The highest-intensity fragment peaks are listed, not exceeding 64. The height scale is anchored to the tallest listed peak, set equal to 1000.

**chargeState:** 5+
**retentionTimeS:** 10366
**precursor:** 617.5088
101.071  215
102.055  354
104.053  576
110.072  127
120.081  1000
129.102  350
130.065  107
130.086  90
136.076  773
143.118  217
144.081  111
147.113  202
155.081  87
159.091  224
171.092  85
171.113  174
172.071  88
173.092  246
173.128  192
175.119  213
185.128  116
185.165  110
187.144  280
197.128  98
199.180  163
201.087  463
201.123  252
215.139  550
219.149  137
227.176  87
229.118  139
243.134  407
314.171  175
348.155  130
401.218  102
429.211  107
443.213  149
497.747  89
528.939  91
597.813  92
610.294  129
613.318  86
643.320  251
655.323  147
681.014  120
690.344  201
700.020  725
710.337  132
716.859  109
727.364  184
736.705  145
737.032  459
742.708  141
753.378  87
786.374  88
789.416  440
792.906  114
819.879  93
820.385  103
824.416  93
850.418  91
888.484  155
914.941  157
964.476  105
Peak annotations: y1 +R 175.12, y9++ 597.81, y10++ +N[Deamidated] 655.32, y12++ +FK 792.91, y12+++ 528.94, y13++ +D 850.42, y14++ +E 914.94, y14+++ 610.29, y15++ +V 964.48, y15+++ 643.32, y16+++ +L 681.01, y17+++ +G 700.02, y18+++ +Q 742.71, b2 +LE 243.13, b3 +A 314.17, b4 +E 443.21, b6 +LG 613.32, b7 +N 727.36, b7-NH3 710.34, a2 215.14, internal-LG-CO 143.12, internal-LG 171.11, internal-GN 172.07, internal-EA-CO 173.09, internal-EA 201.09, internal-VE-CO 201.12, internal-VE 229.12, imm Q 101.07, imm E 102.06, imm M 104.05, imm F 120.08, imm Y 136.08
Rank 1: LEAELGNMQGLVEDFKN[Deamidated]KYEDEINKR, probability 0.85 or LEAELGNMQGLVEDFKNKYEDEIN[Deamidated]KR, probability 0.15
Chemical formula: C133H211N35O47S; Calculated mass: 3082.4917 Da; Intensity explained: 63%; Protein match: Keratin, type II cytoskeletal 8 (KRT8, P05787); Residues: 161-186; Species: Homo sapiens; Measured neutral mass: 3082.508 Da; Order not shown by the fragments: L1-E2, L5-G6, F15-K16, K18-K25

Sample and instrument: Sample organism: Homo sapiens. Sample conditions: material: prostate tissue (FFPE); method: Super-SILAC spike-in, Q Exactive; extract: whole cell protein extract, FASP, SAX fractionated. For digestion, trypsin was used. The spectra were recorded with HCD fragmentation.